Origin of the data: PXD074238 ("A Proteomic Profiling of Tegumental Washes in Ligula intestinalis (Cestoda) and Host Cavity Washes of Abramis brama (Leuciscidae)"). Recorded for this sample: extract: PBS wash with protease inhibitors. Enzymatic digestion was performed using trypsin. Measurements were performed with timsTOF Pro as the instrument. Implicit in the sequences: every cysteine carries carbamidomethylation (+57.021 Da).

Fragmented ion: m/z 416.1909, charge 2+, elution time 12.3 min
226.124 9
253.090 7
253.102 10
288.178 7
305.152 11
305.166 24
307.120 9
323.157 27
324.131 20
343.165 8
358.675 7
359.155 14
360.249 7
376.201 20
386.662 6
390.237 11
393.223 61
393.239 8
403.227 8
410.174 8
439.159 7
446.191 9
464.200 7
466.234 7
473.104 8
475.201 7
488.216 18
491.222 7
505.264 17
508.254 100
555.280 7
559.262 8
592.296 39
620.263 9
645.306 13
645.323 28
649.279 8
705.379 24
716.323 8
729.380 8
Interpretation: DAHDAFR
Confidence: 95%
Bond coverage: 4 of 6; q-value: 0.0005; Precursor neutral mass: 830.367 Da
Peaks accounted for: 253.090 [int HD] | 305.166 [y2-NH3] | 323.157 [y5^2] | 324.131 [b3] | 358.675 [y6^2] | 376.201 [y3-NH3] | 393.223 [y3] | 439.159 [b4] | 491.222 [y4-NH3] | 508.254 [y4] | 645.306 [y5]